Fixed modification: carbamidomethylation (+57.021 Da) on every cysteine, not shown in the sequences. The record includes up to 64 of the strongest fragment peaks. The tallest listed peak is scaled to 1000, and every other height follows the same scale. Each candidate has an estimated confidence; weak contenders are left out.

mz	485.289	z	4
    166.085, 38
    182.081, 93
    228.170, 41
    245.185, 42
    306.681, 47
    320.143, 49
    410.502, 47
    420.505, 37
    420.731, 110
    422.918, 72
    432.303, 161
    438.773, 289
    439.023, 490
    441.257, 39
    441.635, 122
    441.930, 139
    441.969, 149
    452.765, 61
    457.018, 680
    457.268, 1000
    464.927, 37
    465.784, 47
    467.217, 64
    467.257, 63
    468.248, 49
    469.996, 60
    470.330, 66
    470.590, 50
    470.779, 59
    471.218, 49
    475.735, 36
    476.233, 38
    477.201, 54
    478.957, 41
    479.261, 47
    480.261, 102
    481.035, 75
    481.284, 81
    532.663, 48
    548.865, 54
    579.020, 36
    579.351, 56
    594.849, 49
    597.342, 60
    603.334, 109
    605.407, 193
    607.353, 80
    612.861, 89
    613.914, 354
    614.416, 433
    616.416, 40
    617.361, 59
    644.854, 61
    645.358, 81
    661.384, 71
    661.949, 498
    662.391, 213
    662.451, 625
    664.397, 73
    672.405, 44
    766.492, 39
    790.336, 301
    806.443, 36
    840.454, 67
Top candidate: ADRLRIGGSLARAAIREL
How sure: possible, 60%
Measured neutral mass: 1937.127 Da
Interpreted peaks: 672.405 -> y6 | 607.353 -> y12²⁺ | 532.663 -> y15³⁺ | 438.773 -> y16⁴⁺ | 306.681 -> b5²⁺ | 422.918 -> b12³⁺ | 481.035 -> parent-NH3⁴⁺ | 439.023 -> y16⁴⁺ iso1 | 481.284 -> parent-NH3⁴⁺ iso1

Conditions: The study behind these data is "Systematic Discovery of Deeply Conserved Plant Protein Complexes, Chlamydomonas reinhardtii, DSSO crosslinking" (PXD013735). Sample origin: Chlamydomonas reinhardtii. Co-fractionation and crosslinking mass spectrometry to discover conserved protein complexes in Chlamydomonas reinhardtii. A native cell extract was separated by size exclusion chromatography. Each fraction was crosslinked with DSSO and digested with trypsin or chymotrypsin, and each digest was run twice. Conditions of this sample: run type: fraction series; strain: UTEX 90; material: whole-cell native extract; treatment: DSSO crosslinking (0.5 mM, 1 hour); extract: size exclusion chromatography fraction of native extract; fraction: SEC fraction 6. Protease: chymotrypsin. MS instrument: Orbitrap Fusion Lumos | fragmentation: CID.